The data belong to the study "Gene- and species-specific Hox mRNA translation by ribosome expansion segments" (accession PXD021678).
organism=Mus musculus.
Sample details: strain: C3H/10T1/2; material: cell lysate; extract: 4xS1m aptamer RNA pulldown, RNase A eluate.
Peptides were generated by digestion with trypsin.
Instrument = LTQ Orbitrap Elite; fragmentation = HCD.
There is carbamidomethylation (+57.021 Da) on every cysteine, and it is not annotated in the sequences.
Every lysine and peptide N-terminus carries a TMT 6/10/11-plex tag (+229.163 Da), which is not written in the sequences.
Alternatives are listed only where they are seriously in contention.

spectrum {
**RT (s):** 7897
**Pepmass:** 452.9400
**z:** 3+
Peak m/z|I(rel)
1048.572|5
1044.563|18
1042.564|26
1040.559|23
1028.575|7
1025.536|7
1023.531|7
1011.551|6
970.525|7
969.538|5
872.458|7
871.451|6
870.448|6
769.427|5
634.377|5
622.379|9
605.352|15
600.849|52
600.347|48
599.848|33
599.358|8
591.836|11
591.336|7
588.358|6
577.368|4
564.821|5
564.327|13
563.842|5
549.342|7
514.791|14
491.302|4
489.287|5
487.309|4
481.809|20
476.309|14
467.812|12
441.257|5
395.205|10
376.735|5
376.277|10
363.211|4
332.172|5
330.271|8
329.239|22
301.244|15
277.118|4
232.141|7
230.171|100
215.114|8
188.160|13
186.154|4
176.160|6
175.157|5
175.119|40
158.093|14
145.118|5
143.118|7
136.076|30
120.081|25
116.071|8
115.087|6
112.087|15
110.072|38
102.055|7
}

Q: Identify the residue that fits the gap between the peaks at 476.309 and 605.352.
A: Observed difference: 129.043. Matching residue: glutamate (E). Residue mass: 129.043.

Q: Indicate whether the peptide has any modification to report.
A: No, none to report.

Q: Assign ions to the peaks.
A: 175.119 y1 | 232.141 y2 | 395.205 y3 | 376.735 y4(2+) | 441.257 y5(2+) | 1028.575 y6 | 514.791 y6(2+) | 329.239 b1 | 476.309 b2 | 605.352 b3 | 481.809 b4(2+) | 158.093 y1-NH3 | 215.114 y2-NH3 | 1011.551 y6-NH3 | 301.244 a1 | 634.377 internal FEK | 102.055 immonium E | 112.087 immonium R-NH3 | 120.081 immonium F | 136.076 immonium Y | 230.171 intact tag

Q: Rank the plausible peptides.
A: VFEKYGR
Confidence: high, 99%
Next best: none found